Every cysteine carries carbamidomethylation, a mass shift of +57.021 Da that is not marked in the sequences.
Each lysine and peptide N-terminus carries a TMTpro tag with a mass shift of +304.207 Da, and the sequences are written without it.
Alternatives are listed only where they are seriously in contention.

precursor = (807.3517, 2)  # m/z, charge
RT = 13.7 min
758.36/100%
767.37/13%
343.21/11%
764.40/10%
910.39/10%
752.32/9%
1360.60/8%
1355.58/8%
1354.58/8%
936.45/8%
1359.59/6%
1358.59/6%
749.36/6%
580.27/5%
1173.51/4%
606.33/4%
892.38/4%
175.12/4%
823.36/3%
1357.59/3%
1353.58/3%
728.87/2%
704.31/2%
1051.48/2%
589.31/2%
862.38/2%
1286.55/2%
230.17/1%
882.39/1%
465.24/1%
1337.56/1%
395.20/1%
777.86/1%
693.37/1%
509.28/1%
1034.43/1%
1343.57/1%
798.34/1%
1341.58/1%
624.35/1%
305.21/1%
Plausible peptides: {"CDGDASPPS[+79.9663]PAR": "99%"}
Monoisotopic mass: 1612.6877 Da | Precursor error: +0.7 ppm | Bond coverage: 7 of 11 | From protein: Histone RNA hairpin-binding protein (SLBP, Q14493) | Protein's organism: Homo sapiens | Measured neutral mass: 1612.689 Da | Residues the ladder does not order: G3-D4, P7-S9, P10-A11
What each peak is: y(1) at 175.12; intact tag at 305.21; y(3) at 343.21; b(1) at 465.24; y(5)-H3PO4 at 509.28; b(2) at 580.27; y(6)-H3PO4 at 606.33; y(7)-H3PO4 at 693.37; y(6) at 704.31; b(4) at 752.32; parent-H3PO4++ at 758.36; y(8)-H3PO4 at 764.40; parent-H2O++ at 798.34; b(5) at 823.36; y(8) at 862.38; a(6) at 882.39; b(6)-H2O at 892.38; b(6) at 910.39; y(10)-H3PO4 at 936.45; y(10) at 1034.43; y(11)-H3PO4 at 1051.48; b(9)-H3PO4 at 1173.51

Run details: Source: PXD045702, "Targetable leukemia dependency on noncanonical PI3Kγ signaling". This sample is of Homo sapiens origin. Digestion: trypsin. For these measurements the instrument was Orbitrap Fusion Lumos and fragmentation was done by HCD.